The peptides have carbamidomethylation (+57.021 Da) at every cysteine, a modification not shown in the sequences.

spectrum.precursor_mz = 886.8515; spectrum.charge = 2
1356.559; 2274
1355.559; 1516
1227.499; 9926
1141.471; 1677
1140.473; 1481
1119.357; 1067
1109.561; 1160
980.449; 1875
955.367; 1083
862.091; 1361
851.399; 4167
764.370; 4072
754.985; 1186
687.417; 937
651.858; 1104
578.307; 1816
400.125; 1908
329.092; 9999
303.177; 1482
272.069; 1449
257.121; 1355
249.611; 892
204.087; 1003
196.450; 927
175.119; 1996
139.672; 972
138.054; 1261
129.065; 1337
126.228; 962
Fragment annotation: 329.09 -> b3-H2O, 1227.50 -> y10, 851.40 -> y7, 764.37 -> y6, 1356.56 -> y11 M+1, 175.12 -> y1, 400.13 -> b4-H2O, 980.45 -> y8, 578.31 -> y4, 1141.47 -> y9 M+1, 1355.56 -> y11, 303.18 -> y2, 1140.47 -> y9, 272.07 -> b2-H2O, 129.07 -> GA internal
Shortlist:
1) ECGAQSCESGEFQQR: 99%
Modifications: only the fixed ones
Formula: C68H105N23O29S2
Precursor mass error: -0.3 ppm
Matched intensity: 75%
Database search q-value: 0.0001
Protein: Protein phosphatase (TGGT1_254410, S7W1Z8)
Organism: Toxoplasma gondii
Neutral mass: 1771.688 Da

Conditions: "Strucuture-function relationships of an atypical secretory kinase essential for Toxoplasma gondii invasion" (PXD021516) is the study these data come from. In terms of species, the sample is from Toxoplasma gondii GT1. Peptides were generated by digestion with trypsin. MS/MS acquired on Q Exactive Plus.